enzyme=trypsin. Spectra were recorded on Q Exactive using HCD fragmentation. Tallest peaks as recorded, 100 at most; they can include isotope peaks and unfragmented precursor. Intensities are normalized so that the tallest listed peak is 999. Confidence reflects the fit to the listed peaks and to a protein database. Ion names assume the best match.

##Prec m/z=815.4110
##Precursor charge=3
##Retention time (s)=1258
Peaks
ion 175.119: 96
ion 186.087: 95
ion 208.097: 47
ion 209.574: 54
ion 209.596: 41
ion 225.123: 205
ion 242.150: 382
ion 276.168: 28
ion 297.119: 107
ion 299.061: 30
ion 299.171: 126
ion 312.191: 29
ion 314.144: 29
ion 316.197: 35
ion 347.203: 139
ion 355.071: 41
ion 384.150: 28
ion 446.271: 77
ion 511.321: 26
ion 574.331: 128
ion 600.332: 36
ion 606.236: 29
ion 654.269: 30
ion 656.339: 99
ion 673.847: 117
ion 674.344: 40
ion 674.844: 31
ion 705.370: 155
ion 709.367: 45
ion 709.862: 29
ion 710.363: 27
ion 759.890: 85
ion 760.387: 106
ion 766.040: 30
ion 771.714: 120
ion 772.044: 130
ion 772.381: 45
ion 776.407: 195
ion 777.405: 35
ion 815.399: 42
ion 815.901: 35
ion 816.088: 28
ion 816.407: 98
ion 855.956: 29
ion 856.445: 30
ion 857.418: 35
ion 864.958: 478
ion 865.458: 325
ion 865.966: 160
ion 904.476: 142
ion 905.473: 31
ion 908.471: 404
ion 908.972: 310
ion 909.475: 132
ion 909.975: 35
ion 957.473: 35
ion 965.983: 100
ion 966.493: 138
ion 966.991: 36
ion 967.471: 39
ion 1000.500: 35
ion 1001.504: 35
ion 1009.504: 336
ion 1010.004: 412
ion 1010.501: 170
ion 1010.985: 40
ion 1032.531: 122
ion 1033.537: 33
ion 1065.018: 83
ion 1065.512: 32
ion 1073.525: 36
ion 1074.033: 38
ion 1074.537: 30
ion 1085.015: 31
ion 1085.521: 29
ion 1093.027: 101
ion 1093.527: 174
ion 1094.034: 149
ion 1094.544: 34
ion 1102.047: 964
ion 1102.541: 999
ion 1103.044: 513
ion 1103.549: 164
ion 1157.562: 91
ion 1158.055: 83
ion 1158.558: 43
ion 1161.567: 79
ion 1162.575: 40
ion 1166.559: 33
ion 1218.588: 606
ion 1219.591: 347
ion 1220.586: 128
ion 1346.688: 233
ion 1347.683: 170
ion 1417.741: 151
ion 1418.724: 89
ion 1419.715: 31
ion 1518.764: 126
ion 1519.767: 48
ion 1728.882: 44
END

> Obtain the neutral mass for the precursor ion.
Result 2443.211 Da; calc: (m/z − 1.00728) × 3.

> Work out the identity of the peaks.
- y(1) +R, 175.119
- y(2) +T, 276.168
- y(3) +A, 347.203
- y(4) +V, 446.271
- y(5) +Q, 574.331
- y(6) +M, 705.370
- y(7) +A, 776.407
- y(8) +Q, 904.476
- y(9) +Q, 1032.531
- y(10) +E, 1161.567
- y(11) +G, 1218.588
- y(12) +K, 1346.688
- y(12)^2, 673.847
- y(13) +A, 1417.741
- y(13)^2, 709.367
- y(14) +T, 1518.764
- y(14)^2, 759.890
- y(16) +PL, 1728.882
- y(16)^2, 864.958
- y(17)^2 +S, 908.471
- y(18)^2 +D, 965.983
- y(19)^2 +S, 1009.504
- y(20)^2 +Q, 1073.525
- y(21)^2 +G, 1102.047
- b(2) +IQ, 242.150
- b(3) +G, 299.171
- y(16)-H2O^2, 855.956
- y(16)-NH3^2, 856.445
- y(18)-NH3^2, 957.473
- y(19)-H2O^2, 1000.500
- y(20)-NH3^2, 1065.018
- y(21)-H2O^2, 1093.027
- y(21)-NH3^2, 1093.527
- y(22)-NH3^2, 1157.562
- b(2)-NH3, 225.123
- int(QG), 186.087
- int(PLT), 312.191
- int(QGQ), 314.144
- int(PLTAK), 511.321
- y(12)^2 isotope, 674.344
- y(12)^2 2nd isotope, 674.844
- y(14)^2 isotope, 760.387
- y(7) isotope, 777.405
- y(16)^2 isotope, 865.458
- y(16)^2 2nd isotope, 865.966
- y(8) isotope, 905.473
- y(17)^2 isotope, 908.972
- y(17)^2 2nd isotope, 909.475
- y(17)^2 3rd isotope, 909.975
- y(18)^2 isotope, 966.493
- y(18)^2 2nd isotope, 966.991
- y(19)^2 isotope, 1010.004
- y(19)^2 2nd isotope, 1010.501
- y(9) isotope, 1033.537
- y(20)-NH3^2 isotope, 1065.512
- y(20)^2 isotope, 1074.033
- y(20)^2 2nd isotope, 1074.537
- y(21)-NH3^2 isotope, 1094.034
- y(21)-NH3^2 2nd isotope, 1094.544
- y(21)^2 isotope, 1102.541
- y(21)^2 2nd isotope, 1103.044
- y(21)^2 3rd isotope, 1103.549
- y(22)-NH3^2 isotope, 1158.055
- y(22)-NH3^2 2nd isotope, 1158.558
- y(10) isotope, 1162.575
- y(11) isotope, 1219.591
- y(11) 2nd isotope, 1220.586
- y(12) isotope, 1347.683
- y(14) isotope, 1519.767

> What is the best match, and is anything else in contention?
IQGQSDSPLTAKGEQQAMQVATR 0.99

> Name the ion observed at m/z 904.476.
m/z 904.476: y(8), the last 8 residues (QAMQVATR), charge 1+.

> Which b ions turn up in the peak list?
b2 and b3.